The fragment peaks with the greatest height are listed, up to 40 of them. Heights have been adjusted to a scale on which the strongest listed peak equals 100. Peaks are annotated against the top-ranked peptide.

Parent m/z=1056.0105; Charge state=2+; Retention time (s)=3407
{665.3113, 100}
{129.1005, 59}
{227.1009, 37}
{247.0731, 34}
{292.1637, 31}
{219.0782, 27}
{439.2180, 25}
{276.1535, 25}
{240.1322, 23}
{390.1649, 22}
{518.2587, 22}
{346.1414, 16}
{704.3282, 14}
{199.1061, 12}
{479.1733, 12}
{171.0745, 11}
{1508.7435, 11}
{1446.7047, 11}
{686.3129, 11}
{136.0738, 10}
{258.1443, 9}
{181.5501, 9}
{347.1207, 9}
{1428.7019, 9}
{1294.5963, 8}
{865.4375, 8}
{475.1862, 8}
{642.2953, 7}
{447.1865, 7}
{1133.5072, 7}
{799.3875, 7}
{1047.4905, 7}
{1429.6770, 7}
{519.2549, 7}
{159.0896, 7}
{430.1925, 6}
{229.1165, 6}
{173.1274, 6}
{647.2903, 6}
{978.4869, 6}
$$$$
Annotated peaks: 276.1535 (y2 +KE), 439.2180 (y3 +Y), 665.3113 (y5 +PE), 865.4375 (y7 +SI), 1294.5963 (y11), 1508.7435 (y13 +TI), 247.0731 (b2 +DM), 346.1414 (b3 +V), 475.1862 (b4 +E), 704.3282 (b6 +KT), 1133.5072 (b10), 1446.7047 (b13 +ISI), 258.1443 (y2-H2O), 686.3129 (b6-H2O), 799.3875 (b7-H2O), 1428.7019 (b13-H2O), 1429.6770 (b13-NH3), 219.0782 (a2), 447.1865 (a4), 1047.4905 (prec-NH3++), 199.1061 (PE-CO internal), 227.1009 (PE internal), 229.1165 (VE internal), 292.1637 (YK internal), 390.1649 (PEY internal), 430.1925 (INSD internal), 518.2587 (PEYK internal), 136.0738 (Imm-Y)
Likeliest peptide: DMVEKTINSDISIPEYKE
Conf.: 0.99
Modifications: none; Theoretical neutral mass: 2110.0140 Da; Matched intensity: 75%; Bonds covered: 11 of 17; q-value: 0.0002; Protein match: Mammaglobin-B (SCGB2A1, O75556); Species: Homo sapiens; Observed mass: 2110.006 Da

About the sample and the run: The sample was taken from Homo sapiens. The sample: material: tear fluid; extract: endogenous peptides (10 kDa filtrate). Digestion protocol: none (no protease). Instrument: Orbitrap Eclipse, HCD.